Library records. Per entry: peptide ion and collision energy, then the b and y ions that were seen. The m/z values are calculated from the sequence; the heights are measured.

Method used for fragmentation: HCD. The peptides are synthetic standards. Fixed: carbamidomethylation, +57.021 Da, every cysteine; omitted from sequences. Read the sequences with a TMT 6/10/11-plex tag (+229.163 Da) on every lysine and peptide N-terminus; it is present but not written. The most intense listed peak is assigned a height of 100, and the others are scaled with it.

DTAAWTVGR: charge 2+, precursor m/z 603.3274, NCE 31
<peaks>
175.119=74 = y1
232.140=8 = y2
331.209=6 = y3
345.197=73 = b1
432.257=18 = y4
446.245=26 = b2
517.282=34 = b3
588.319=93 = b4
618.336=25 = y5
689.373=27 = y6
760.410=31 = y7
774.398=53 = b5
861.458=100 = y8
875.446=74 = b6
974.514=29 = b7
1031.536=40 = b8
</peaks>

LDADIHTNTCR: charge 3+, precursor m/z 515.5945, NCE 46
<peaks>
175.119=24 = y1
335.150=6 = y2
343.254=12 = b1
394.677=2 = y6^2
436.197=6 = y3
458.281=40 = b2
529.318=13 = b3
550.240=13 = y4
644.345=100 = b4
651.288=31 = y5
757.429=9 = b5
788.347=6 = y6
</peaks>

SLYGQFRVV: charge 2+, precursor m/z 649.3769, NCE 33
<peaks>
118.086=2 = y1
217.155=12 = y2
317.202=32 = b1
373.256=5 = y3
430.286=30 = b2
520.324=5 = y4
541.303=100 = b7^2
590.837=27 = b8^2
593.350=31 = b3
650.371=23 = b4
705.404=13 = y6
778.430=33 = b5
868.468=14 = y7
925.498=7 = b6
981.552=12 = y8
</peaks>